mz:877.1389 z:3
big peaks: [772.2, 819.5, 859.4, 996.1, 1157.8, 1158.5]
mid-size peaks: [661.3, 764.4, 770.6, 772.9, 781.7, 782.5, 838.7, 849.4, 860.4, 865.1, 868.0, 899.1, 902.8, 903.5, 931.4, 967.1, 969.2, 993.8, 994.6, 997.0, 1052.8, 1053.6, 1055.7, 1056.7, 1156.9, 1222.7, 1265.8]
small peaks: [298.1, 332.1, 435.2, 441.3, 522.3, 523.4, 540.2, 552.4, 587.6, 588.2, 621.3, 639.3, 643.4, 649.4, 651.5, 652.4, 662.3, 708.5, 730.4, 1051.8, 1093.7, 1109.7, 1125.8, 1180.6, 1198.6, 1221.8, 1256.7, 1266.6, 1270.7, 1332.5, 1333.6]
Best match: VSEPLLWELFLQAGPVVNTHM[+15.9949]PK[+8.0142] (probable)
Theoretical neutral mass: 2628.3865 Da
Error: +3.2 ppm
Matched intensity: 43%
Bond coverage: 10 of 22
Source protein: Splicing factor 3B subunit 4 (SF3B4, Q15427)
Residues: 24-46
Species: Homo sapiens
Residues whose order the peaks leave open: P4-L5, L11-A13, G14-K23
Labelled peaks:
552.4: y10(2+)
708.5: y13(2+)
781.7: y14(2+)
838.7: y15(2+)
902.8: y16(2+)
996.1: y17(2+)
1052.8: y18(2+)
1157.8: y20(2+)
772.2: y20(3+)
1222.7: y21(2+)
1265.8: y22(2+)
639.3: b6
764.4: b13(2+)
1256.7: y22-18(2+)
298.1: b3-18
621.3: b6-18
1180.6: b21-18(2+)
931.4: y8-18 or b17-18(2+)

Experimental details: Species sampled: Homo sapiens. The sample: strain: 293T; material: cell lysate; extract: streptavidin affinity purification. For digestion, trypsin was used. Instrument = LTQ Orbitrap Velos. Fragments were measured at unit resolution, so match them within 0.5 m/z.